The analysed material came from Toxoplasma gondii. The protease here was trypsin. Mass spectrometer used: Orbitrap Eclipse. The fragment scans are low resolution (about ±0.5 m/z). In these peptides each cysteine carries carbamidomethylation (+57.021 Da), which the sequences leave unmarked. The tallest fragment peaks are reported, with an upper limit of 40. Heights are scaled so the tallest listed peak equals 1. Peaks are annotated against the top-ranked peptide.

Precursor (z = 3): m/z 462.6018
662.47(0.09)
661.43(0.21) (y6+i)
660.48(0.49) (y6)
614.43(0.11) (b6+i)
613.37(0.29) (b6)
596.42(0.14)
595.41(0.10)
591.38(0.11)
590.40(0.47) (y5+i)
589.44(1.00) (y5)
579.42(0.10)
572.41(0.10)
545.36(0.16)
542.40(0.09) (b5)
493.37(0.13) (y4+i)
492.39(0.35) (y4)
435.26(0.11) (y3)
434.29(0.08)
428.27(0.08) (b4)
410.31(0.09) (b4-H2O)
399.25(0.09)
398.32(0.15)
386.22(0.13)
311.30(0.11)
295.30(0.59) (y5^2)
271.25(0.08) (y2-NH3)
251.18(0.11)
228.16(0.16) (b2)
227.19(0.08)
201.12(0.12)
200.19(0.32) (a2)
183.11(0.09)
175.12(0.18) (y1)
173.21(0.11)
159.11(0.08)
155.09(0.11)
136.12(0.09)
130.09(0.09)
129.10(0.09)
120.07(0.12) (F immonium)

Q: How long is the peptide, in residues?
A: A total of 13 residues.

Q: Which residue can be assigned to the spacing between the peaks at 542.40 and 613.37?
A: Taking the difference yields 70.97, in agreement with alanine (A), residue mass 71.04.

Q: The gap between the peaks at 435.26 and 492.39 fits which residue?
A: Gap 57.13: glycine (G), residue mass 57.02.

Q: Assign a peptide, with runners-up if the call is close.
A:
1. NITVNAIAPGFIR, very strong